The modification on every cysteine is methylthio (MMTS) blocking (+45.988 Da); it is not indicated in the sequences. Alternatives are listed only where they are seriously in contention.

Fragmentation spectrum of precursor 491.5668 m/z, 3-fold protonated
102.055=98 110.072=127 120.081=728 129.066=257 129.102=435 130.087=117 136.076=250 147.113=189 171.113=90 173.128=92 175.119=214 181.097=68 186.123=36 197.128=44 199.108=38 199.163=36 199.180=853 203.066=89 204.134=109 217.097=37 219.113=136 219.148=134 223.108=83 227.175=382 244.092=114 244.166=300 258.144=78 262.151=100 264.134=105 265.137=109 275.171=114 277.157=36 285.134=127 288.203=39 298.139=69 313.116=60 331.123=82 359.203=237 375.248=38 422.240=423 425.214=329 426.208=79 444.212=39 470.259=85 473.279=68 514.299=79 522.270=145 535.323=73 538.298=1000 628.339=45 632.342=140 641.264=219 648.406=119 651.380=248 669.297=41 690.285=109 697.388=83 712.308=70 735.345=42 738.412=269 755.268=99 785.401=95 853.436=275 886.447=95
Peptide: FNEKDGLM(+15.99)YPSR
ID confidence: high, 90%
Modifications: oxidation on M8
Calculated monoisotopic mass: 1471.6766 Da
Mass error: +1.4 ppm
Matched intensity: 19%
Cleavages seen: 5 of 11
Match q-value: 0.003
Taxon: Saccharomyces cerevisiae
Order not shown by the fragments: F1-L7
Peak labels: 102.06 [Imm-E] | 120.08 [Imm-F] | 136.08 [Imm-Y] | 175.12 [y1] | 262.15 [y2] | 359.20 [y3] | 522.27 [y4] | 641.26 [b11-NH3 2+] | 669.30 [y5]
Another precursor seems to contribute: GADSIIYSR, 2+, precursor 491.26. Ions: 129.07 [b2] | 244.09 [b3] | 331.12 [b4] | 425.21 [y3] | 444.21 [b5] | 538.30 [y4] | 651.38 [y5] | 738.41 [y6]

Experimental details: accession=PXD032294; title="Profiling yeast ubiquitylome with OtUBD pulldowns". The sample was sourced from Saccharomyces cerevisiae. Sample details: material: whole cell lysate, affinity pulldown eluate; medium: YPD; time: mid-exponential phase. Digested with trypsin. The experiment used Q Exactive as its mass spectrometer.